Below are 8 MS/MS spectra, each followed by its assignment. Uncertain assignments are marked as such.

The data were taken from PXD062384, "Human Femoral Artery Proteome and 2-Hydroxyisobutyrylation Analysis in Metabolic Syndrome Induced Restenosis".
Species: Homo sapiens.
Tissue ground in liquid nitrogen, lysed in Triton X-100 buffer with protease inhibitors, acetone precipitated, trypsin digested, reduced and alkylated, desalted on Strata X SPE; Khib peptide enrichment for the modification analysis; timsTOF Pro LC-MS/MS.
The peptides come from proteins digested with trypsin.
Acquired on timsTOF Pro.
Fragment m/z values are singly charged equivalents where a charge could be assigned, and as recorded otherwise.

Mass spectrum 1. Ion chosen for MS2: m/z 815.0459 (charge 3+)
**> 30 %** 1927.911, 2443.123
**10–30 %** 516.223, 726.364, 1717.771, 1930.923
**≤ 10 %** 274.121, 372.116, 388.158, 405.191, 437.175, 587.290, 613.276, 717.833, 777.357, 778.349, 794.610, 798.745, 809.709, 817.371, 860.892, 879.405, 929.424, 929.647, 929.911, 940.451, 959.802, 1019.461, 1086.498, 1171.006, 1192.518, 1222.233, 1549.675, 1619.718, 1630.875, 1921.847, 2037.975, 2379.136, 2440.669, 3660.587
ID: LC(cam)NQPLPAN(deam)GGKPC(cam)QGSDLEMR
Probability correct: 0.90
Could also be: -
Molecular formula: C99H163N31O35S3
Intensity explained: 70%
Backbone bonds with an ion: 9 of 21
Taxon: Homo sapiens
Precursor neutral mass: 2442.116 Da
Fragment annotation: parent = 2443.123, y18 = 1927.911, y16 = 1717.771, b6 = 726.364, b4 = 516.223, b5 = 613.276, b15-NH3 = 1619.718, y10 = 1192.518, y14 = 1549.675, b2 = 274.121, b3 = 388.158, y13++ = 717.833, y19-H2O++ = 1019.461, y19-H2O = 2037.975, y21+++ = 777.357

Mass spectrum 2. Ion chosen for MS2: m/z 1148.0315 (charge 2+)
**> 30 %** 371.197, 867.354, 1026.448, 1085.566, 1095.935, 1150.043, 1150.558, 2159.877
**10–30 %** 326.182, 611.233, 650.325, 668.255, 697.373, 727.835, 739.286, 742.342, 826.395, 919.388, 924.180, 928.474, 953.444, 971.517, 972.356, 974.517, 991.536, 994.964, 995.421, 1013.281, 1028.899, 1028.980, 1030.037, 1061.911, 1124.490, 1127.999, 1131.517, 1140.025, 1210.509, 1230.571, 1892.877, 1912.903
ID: LQETSNWLLSQQQADGSFQD
Probability correct: 0.90
Could also be: -
Molecular formula: C98H147N27O37
Intensity explained: 20%
Backbone bonds with an ion: 6 of 19
Precursor neutral mass: 2294.048 Da
Fragment annotation: b9 = 1085.566, y8 = 867.354, b3 = 371.197, y11 = 1210.509, y6 = 668.255, y7 = 739.286, y9 = 995.421

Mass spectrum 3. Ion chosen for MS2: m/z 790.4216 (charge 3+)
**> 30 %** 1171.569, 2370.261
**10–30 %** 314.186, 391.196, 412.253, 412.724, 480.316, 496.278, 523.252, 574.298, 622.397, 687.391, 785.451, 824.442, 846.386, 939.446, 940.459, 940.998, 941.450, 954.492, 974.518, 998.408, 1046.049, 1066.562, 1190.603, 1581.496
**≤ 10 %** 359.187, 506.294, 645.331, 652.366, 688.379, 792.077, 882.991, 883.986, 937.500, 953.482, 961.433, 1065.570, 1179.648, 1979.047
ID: KFDVN(deam)TSAVQVLIEHIGNLDR
Probability correct: 0.85
Could also be: -
Molecular formula: C104H169N29O34
Intensity explained: 25%
Backbone bonds with an ion: 8 of 20
Taxon: Homo sapiens
Precursor neutral mass: 2368.243 Da
Fragment annotation: y9 = 1066.562, y5 = 574.298, y7++ = 412.724, y7 = 824.442, b11 = 1190.603, b8-H2O = 846.386, b3 = 391.196, y6 = 687.391, y18 = 1979.047, y10 = 1179.648, y8 = 953.482, y16++ = 882.991

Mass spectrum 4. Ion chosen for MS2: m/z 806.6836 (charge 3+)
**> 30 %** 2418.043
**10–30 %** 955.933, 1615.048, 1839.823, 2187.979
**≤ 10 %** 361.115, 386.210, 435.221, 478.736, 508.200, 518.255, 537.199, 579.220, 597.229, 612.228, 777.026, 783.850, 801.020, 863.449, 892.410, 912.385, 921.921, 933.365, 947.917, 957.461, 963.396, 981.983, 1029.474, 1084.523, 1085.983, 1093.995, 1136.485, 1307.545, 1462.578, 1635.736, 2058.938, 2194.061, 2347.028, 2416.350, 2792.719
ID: no confident match
Precursor neutral mass: 2417.029 Da

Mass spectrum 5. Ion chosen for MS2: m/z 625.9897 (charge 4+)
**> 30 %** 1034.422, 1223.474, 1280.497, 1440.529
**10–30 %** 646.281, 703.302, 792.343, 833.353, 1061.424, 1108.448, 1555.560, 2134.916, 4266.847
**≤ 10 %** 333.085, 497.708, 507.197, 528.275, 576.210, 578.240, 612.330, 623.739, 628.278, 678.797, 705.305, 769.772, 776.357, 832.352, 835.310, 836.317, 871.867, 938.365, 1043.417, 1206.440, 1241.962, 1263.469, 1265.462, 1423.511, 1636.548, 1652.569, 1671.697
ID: KLEC(cam)N(deam)GENDC(cam)GDNSDERDC(cam)GR
Probability correct: 0.95
Could also be: -
Molecular formula: C91H145N33O44S3
Intensity explained: 63%
Backbone bonds with an ion: 9 of 20
Taxon: Homo sapiens
Precursor neutral mass: 2499.930 Da
Fragment annotation: y11 = 1280.497, y12 = 1440.529, y10 = 1223.474, y9 = 1108.448, y6 = 792.343, b9 = 1061.424, y13 = 1555.560, y8++ = 497.708, y11-NH3 = 1263.469, y12-NH3 = 1423.511, b7 = 832.352, y14-NH3 = 1652.569, y10-NH3 = 1206.440, b5-H2O = 628.278, y13-NH3++ = 769.772, b9-H2O = 1043.417, int. C(cam)N(deam)G = 333.085, y14++ = 835.310, y4 = 507.197

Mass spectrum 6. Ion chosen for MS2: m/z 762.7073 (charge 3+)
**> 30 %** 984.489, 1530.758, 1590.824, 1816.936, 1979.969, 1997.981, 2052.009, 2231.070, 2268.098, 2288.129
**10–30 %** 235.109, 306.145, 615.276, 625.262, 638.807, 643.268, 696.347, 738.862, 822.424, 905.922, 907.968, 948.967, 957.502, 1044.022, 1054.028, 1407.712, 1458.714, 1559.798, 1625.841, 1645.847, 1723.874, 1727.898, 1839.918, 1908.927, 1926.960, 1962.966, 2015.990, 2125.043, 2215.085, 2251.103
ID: not identified
Precursor neutral mass: 2285.100 Da

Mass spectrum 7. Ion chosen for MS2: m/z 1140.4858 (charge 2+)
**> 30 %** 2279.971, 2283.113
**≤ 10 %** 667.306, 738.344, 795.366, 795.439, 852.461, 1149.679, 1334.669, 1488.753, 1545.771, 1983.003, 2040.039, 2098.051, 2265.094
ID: unidentified
Precursor neutral mass: 2278.957 Da

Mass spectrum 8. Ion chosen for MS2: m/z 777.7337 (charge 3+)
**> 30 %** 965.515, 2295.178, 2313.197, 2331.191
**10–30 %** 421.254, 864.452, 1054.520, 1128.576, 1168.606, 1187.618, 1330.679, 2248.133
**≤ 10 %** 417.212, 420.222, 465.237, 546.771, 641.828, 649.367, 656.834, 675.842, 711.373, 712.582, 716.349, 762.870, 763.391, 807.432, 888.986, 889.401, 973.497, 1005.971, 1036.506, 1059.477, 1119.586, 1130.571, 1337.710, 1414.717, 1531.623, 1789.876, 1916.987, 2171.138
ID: K(hex)MKPLDGSALYTGSALDFVR
Probability correct: 0.30
Could also be: -
Precursor neutral mass: 2330.179 Da
Fragment annotation: parent = 2331.191, y9 = 965.515, y8 = 864.452, y10 = 1128.576, y3 = 421.254, b13++ = 762.870, y7 = 807.432, y5 = 649.367